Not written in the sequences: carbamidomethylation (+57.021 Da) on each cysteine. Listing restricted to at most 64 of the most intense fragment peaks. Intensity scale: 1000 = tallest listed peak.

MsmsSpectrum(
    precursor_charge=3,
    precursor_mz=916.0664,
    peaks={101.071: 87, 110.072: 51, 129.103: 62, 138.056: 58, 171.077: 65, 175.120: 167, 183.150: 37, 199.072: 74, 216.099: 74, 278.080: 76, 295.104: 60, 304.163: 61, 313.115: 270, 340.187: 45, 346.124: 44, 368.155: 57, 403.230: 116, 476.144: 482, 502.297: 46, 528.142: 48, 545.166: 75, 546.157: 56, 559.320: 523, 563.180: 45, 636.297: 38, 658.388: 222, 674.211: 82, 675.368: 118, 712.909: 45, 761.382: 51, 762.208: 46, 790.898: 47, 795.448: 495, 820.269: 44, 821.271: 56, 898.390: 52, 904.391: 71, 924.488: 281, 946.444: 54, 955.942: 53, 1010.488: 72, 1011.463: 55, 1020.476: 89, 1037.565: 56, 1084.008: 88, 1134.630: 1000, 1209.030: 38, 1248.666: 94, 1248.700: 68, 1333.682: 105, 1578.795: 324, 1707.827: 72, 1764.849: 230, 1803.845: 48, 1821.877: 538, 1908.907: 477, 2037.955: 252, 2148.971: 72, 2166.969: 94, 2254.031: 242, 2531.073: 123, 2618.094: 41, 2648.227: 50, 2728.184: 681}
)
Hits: unknown

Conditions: This sample is of Trypanosoma brucei origin. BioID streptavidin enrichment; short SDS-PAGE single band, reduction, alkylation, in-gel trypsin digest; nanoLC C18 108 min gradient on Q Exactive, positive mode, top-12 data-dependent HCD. Sample conditions: material: cells; time: bloodstream form. Proteolysis: trypsin. Measurements were performed with Q Exactive as the instrument. Charge deconvolution was applied to those fragments whose charge was readable.